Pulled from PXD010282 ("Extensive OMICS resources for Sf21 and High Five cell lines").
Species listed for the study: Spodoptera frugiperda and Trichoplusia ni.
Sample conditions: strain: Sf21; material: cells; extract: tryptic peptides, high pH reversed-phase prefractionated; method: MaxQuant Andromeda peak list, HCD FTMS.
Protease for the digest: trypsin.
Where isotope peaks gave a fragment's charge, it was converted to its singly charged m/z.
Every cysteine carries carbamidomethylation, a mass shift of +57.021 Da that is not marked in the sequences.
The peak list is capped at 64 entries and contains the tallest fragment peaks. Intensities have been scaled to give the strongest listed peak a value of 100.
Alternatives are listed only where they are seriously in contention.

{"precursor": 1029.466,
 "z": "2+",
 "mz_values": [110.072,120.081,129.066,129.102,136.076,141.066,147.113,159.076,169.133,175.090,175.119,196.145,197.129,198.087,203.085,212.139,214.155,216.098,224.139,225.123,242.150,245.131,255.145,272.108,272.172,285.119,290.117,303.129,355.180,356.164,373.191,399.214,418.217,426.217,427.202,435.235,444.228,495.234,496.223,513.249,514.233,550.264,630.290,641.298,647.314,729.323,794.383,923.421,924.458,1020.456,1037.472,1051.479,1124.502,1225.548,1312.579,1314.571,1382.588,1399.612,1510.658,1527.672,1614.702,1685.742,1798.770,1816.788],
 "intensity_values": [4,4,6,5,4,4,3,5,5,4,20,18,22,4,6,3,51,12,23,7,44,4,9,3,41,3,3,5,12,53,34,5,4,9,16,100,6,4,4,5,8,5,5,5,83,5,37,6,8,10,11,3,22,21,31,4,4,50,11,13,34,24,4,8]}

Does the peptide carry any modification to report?
The answer is no.

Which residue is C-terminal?
Arginine, written R.

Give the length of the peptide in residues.
18 residues in total.

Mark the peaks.
175.119 → y1 +R
272.172 → y2 +P
435.235 → y3 +Y
550.264 → y4 +D
647.314 → y5 +P
794.383 → y6 +F
923.421 → y7 +E
1037.472 → y8 +N
1124.502 → y9 +S
1225.548 → y10 +T
1312.579 → y11 +S
1399.612 → y12 +S
1527.672 → y13 +Q
1614.702 → y14 +S
1685.742 → y15 +A
1816.788 → y16 +M
242.150 → b2 +QL
373.191 → b3 +M
444.228 → b4 +A
255.145 → y2-NH3
630.290 → y5-NH3
1382.588 → y12-NH3
1510.658 → y13-NH3
1798.770 → y16-H2O
224.139 → b2-H2O
225.123 → b2-NH3
355.180 → b3-H2O
356.164 → b3-NH3
426.217 → b4-H2O
427.202 → b4-NH3
513.249 → b5-H2O
514.233 → b5-NH3
729.323 → b7-NH3
214.155 → a2
1020.456 → precursor-H2O++
141.066 → int(AS-H2O)
159.076 → int(AS)
175.090 → int(MA-CO)
198.087 → int(SQ-H2O)
203.085 → int(MA)
216.098 → int(SQ)
245.131 → int(LM)
272.108 → int(MAS-H2O)
285.119 → int(SQS-H2O)
290.117 → int(MAS)
303.129 → int(SQS)
120.081 → F immonium
136.076 → Y immonium

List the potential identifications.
{"QLMASQSSTSNEFPDYPR": "99%"}

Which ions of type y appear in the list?
y1, y2, y3, y4, y5, y6, y7, y8, y9, y10, y11, y12, y13, y14, y15 and y16.

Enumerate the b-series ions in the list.
b2, b3 and b4.

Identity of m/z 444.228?
Peak at m/z 444.228, assigned b4: the first 4 residues (QLMA), charge 1+.